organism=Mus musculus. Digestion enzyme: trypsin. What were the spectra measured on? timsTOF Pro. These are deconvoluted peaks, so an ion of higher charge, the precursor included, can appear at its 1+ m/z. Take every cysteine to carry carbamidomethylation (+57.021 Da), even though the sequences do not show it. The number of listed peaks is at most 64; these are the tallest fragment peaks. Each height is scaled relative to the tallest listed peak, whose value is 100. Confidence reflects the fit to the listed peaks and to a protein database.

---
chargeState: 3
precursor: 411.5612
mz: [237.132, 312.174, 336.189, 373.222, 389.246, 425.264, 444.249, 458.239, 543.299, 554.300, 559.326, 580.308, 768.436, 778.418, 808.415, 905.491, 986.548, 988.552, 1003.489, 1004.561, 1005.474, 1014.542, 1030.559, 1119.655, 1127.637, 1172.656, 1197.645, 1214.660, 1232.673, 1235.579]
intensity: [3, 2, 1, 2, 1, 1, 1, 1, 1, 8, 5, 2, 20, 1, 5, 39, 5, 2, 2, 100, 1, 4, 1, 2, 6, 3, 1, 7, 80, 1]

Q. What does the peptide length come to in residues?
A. Residue count: 9.

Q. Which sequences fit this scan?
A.
#1 DIVHK[+86.0368]ELHR [0.90]

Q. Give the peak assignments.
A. {"1004.56": "y(7)", "1232.67": "p", "905.49": "y(6)", "768.44": "y(5)", "554.30": "y(4)", "808.42": "b(6)", "559.33": "y(8)++", "986.55": "y(7)-H2O", "237.13": "int. VH", "312.17": "y(2)", "580.31": "int. VHK[+86.0368]E", "373.22": "y(8)+++", "444.25": "y(6)-H2O++", "425.26": "y(3)"}